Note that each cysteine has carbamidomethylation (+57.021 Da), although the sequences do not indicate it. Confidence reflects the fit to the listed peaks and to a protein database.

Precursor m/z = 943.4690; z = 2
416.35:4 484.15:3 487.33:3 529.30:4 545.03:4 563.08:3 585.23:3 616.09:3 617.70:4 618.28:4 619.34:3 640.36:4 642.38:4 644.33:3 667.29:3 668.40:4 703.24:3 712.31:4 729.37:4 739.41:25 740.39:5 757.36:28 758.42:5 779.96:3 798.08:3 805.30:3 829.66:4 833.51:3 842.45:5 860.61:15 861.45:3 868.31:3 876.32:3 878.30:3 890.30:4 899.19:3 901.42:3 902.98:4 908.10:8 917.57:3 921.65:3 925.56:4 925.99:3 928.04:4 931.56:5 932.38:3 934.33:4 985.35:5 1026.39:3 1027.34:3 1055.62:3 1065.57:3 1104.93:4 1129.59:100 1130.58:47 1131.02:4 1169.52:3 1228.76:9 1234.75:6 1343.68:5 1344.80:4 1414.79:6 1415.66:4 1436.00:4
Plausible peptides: {"LDATAADVPTAGGGAMAQIR": "99%"}
Molecular formula: C78H132N24O28S
Monoisotopic mass: 1884.9364 Da
Error: -6.8 ppm
Matched intensity: 64%
Bond coverage: 9 of 19
Protein match: Coiled-coil domain-containing protein 22 homolog (AB1Y20_011282, A0AB34ILF8)
Measured neutral mass: 1884.923 Da
Residues the ladder does not order: L1-A5, P9-T10, G12-A15, Q18-R20
Peak assignments: 416.35 [y3] | 487.33 [y4] | 618.28 [y5] | 640.36 [b7-H2O] | 739.41 [b8-H2O] | 740.39 [b8-H2O M+1] | 757.36 [b8] | 758.42 [b8 M+1] | 842.45 [y9-H2O] | 860.61 [y9] | 861.45 [y9 M+1] | 931.56 [y10] | 932.38 [y10 M+1] | 1065.57 [b12-H2O] | 1129.59 [y12] | 1130.58 [y12 M+1] | 1228.76 [y13] | 1343.68 [y14] | 1344.80 [y14 M+1] | 1414.79 [y15] | 1415.66 [y15 M+1]

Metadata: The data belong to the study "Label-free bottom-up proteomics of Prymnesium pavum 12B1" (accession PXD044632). Taxonomy: Prymnesium parvum. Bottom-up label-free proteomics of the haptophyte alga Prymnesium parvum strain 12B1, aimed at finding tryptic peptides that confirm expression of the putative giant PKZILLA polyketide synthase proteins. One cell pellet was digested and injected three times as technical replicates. Proteolysis was carried out with trypsin. Note that the data were acquired on Orbitrap Fusion with CID fragmentation. Fragment masses are of low resolution, good to about 0.5 m/z.